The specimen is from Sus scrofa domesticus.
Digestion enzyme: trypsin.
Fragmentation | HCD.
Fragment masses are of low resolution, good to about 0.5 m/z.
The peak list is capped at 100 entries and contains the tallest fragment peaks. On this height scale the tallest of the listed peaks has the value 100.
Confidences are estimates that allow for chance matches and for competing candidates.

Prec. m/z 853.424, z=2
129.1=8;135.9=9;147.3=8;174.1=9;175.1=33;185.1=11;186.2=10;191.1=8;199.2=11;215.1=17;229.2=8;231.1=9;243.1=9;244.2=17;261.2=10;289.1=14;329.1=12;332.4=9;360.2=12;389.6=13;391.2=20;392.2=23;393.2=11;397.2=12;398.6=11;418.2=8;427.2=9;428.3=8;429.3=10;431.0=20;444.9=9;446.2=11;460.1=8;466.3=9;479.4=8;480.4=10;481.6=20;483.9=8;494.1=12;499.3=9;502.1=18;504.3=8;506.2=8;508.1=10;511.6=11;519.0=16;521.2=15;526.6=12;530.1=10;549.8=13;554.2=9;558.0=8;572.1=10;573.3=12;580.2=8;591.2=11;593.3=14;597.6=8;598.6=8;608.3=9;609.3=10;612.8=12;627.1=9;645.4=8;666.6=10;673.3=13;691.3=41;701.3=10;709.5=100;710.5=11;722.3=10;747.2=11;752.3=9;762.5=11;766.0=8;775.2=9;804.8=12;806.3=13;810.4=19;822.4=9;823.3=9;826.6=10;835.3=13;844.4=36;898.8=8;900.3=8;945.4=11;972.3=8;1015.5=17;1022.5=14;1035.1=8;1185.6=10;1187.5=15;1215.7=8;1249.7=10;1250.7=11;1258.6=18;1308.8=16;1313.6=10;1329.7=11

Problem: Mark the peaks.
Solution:
175.1  y1 +R
393.2  y3 +FA
521.2  y4 +Q
691.3  y6 +AV
806.3  y7 +D
709.5  y13^2
174.1  b1 +[Acetyl]-M
289.1  b2 +D
431.0  b4 +AA
502.1  b5 +A
900.3  b8 +LER
1015.5  b9 +D
1185.6  b11 +AV
1313.6  b12 +Q
504.3  y4-17
945.4  y8-17
1187.5  y10-17
1258.6  y11-17
844.4  p-18^2

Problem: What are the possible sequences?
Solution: [Acetyl]-MDAAALERDAVQFAR - 0.99

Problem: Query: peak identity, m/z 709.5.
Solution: At m/z 709.5: y13^2, corresponding to the last 13 residues (AAALERDAVQFAR), charge 2+.

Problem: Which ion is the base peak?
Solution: It is y13^2 at m/z 709.5: the last 13 residues (AAALERDAVQFAR), charge 2+.